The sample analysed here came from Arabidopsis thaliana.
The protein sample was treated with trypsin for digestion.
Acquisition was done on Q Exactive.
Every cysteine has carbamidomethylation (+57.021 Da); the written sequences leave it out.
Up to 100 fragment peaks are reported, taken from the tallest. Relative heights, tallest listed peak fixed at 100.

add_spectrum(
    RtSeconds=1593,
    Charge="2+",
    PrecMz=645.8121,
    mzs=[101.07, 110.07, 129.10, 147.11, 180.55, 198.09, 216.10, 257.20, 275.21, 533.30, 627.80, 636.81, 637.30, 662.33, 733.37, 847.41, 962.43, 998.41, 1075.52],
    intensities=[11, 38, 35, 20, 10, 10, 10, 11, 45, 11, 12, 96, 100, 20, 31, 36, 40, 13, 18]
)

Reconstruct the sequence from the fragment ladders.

Precursor (2+) at m/z 645.8121: neutral mass 1289.610 Da.

y ladder (C-terminus first), start = water + proton (19.018):
y1 147.11: +128.09 = K
y2 275.21: +128.10 = K
y4 533.30: +258.09 = perhaps E + E
y5 662.33: +129.03 = E
y6 733.37: +71.04 = A
y7 847.41: +114.04 = N
y8 962.43: +115.02 = D
y9 1075.52: +113.09 = L/I
Final y -> MH+: 215.10 = maybe N + T, or Q + S; order not shown

Result: {215.10}LDNAE{258.09}KK, incomplete where a mass is shown. Any L could be I.

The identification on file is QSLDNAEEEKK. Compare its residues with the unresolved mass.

The gap of 215.10 is QS, calculated 215.091.
The gap of 258.09 is EE, calculated 258.085.
The whole peptide comes to 1289.610 Da, against 1289.610 measured.

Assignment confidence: confident, 99%
Peak identities: 101.07: a1+; 129.10: y1-H2O+; 147.11: y1+; 198.09: b2-H2O+; 216.10: b2+; 257.20: y2-H2O+; 275.21: y2+; 533.30: y4+; 636.81: parent-H2O++; 637.30: parent-NH3++; 662.33: y5+; 733.37: y6+; 847.41: y7+; 962.43: y8+; 998.41: b9-H2O+; 1075.52: y9+